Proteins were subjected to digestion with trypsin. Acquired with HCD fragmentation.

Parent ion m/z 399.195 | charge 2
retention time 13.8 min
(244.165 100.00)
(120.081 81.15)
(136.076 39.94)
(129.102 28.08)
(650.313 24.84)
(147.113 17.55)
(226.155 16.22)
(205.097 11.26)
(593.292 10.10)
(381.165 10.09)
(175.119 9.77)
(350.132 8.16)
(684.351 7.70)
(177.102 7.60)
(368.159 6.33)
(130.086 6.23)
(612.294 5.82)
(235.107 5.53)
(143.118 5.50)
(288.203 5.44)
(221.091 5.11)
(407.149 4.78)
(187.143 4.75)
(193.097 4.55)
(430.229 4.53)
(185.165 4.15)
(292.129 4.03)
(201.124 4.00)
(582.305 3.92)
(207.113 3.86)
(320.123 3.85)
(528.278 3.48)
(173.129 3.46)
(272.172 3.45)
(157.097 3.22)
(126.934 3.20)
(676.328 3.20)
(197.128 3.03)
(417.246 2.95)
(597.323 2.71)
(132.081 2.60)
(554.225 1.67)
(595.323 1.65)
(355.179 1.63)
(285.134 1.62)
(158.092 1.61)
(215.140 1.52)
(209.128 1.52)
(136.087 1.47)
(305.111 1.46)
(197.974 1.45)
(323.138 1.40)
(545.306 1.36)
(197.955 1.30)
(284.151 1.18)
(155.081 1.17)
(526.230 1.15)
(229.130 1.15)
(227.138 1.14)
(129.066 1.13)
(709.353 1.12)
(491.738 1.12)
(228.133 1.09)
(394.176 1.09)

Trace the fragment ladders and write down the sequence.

For the precursor at m/z 399.195 in charge state 2+, the neutral mass is 796.375 Da.

y ladder, starting at 19.018 for water plus a proton, read from the C-terminus:
y1 147.113: +128.095 = K
y2 244.165: +97.052 = P
y? 430.229: +186.064 = a gap (could be W, or A + D, or E + G, in either order)
y? 593.292: +163.063 = Y
y? 650.313: +57.021 = G
From the final y ion to the whole peptide (MH+): 147.07 = F

Here is the b series, read from the N-terminus and starting from a proton (1.007):
b2 205.097: +204.090 = a gap (could be F + G, in either order)
b3 368.159: +163.062 = Y
b? 554.225: +186.066 = a gap (could be W, or A + D, or E + G, in either order)
How far from the last b ion to MH+ minus water? 225.15 = a gap (could be K + P, in either order)

Together the steps give FGY{186.066}PK, with each open stretch written as its mass.

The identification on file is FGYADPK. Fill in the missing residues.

186.066: AD, 186.064 by calculation
Whole peptide: calculated 796.376 Da, measured 796.375.

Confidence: highly likely
Ions assigned: 120.081 immonium F, 129.102 y1-H2O, 130.086 y1-NH3, 136.076 immonium Y, 147.113 y1, 177.102 a2, 193.097 GY-CO internal, 205.097 b2, 207.113 YA-CO internal, 221.091 GY internal, 226.155 y2-H2O, 227.138 y2-NH3, 235.107 YA internal, 244.165 y2, 292.129 GYA internal, 350.132 YAD internal, 368.159 b3, 430.229 y4, 526.230 a5, 554.225 b5, 593.292 y5, 650.313 y6